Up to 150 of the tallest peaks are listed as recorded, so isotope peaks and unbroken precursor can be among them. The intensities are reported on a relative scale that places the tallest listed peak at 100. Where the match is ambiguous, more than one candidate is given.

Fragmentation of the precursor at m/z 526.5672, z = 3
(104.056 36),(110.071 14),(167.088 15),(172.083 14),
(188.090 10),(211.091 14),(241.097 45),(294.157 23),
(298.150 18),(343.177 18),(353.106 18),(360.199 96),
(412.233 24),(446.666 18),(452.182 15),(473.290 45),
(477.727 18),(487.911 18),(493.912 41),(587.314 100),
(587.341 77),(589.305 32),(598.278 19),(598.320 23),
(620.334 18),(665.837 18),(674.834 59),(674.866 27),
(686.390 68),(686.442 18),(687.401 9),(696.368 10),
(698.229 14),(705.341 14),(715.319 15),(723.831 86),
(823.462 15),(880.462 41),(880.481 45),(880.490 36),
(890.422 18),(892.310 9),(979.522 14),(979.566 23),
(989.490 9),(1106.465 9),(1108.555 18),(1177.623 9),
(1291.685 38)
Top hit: MGNS[Phospho]EVGHVNLGAGR (prob. 99%)
Formula: C60H101N22O24PS; Precursor mass error: -1.2 ppm; Explained intensity: 58%; Bond coverage: 8 of 14; Taxon: Escherichia coli; Neutral mass: 1576.680 Da
Assigned peaks: y4 at 360.20 | y14++ at 723.83 | y6 at 587.34 | y7 at 686.39 | y14-H3PO4++ at 674.83 | y5 at 473.29 | y9 at 880.48 | precursor-H3PO4+++ at 493.91 | y13-H3PO4 at 1291.69 | M immonium at 104.06 | y12-H3PO4++ at 589.31 | y8++ at 412.23 | y10 at 979.57 | internal VGH at 294.16 | y4-NH3 at 343.18 | b8++ at 446.67 | y14-NH3++ at 715.32 | y8 at 823.46 | b6 at 698.23 | H immonium at 110.07 | b8 at 892.31 | y12-H3PO4 at 1177.62

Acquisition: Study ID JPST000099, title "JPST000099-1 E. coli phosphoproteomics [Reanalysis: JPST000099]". Species: Escherichia coli. Experimental condition: extract: phosphopeptide enrichment. Digested with trypsin. What were the spectra measured on? TripleTOF 5600.